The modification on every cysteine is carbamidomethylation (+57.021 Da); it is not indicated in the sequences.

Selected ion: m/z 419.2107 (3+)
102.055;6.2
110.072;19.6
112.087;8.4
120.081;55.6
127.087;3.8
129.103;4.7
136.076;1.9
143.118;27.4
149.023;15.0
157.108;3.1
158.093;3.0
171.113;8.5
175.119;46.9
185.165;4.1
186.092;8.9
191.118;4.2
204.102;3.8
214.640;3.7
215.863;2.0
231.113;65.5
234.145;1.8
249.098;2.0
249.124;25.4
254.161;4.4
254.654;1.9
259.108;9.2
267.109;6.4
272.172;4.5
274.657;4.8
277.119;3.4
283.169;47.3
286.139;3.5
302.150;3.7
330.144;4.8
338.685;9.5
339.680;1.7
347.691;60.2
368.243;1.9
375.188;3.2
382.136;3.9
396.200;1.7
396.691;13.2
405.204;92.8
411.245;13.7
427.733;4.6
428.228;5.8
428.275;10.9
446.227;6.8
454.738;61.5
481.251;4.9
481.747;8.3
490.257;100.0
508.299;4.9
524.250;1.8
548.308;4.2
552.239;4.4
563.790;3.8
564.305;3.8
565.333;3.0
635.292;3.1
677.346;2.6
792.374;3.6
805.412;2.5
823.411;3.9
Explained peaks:
175.119,y1 +R
428.275,y3 +PR
214.640,y3²⁺
565.333,y4 +H
283.169,y4²⁺
347.691,y5²⁺ +E
405.204,y6²⁺ +D
454.738,y7²⁺ +V
490.257,y8²⁺ +A
563.790,y9²⁺ +F
277.119,b2 +EF
157.108,y1-H2O
158.093,y1-NH3
411.245,y3-NH3
548.308,y4-NH3
274.657,y4-NH3²⁺
677.346,y5-NH3
338.685,y5-H2O²⁺
792.374,y6-NH3
396.200,y6-H2O²⁺
396.691,y6-NH3²⁺
446.227,y7-NH3²⁺
481.251,y8-H2O²⁺
481.747,y8-NH3²⁺
259.108,b2-H2O
330.144,b3-H2O
102.055,a1
249.124,a2
143.118,internal-AV-CO
171.113,internal-AV
249.098,internal-EH-H2O
254.161,internal-PR
267.109,internal-EH
286.139,internal-AVD
382.136,internal-DEH
110.072,imm H
112.087,imm R-NH3
120.081,imm F
Top hit: EFAVDEHPRR
Match confidence: 99%
Modified residues: none; Elemental formula: C54H82N18O17; Theoretical neutral mass: 1254.6105 Da; Mass error: -0.2 ppm; Intensity explained: 81%; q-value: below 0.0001; Taxon: Frankia alni; Measured neutral mass: 1254.610 Da; Order not fixed by the main ion series: P8-R9

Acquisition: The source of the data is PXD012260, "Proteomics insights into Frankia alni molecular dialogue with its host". Sample source (organism): Frankia alni ACN14a. Sample conditions: strain: ACN14a. Digestion of the proteins employed trypsin. Note that the instrument was Q Exactive.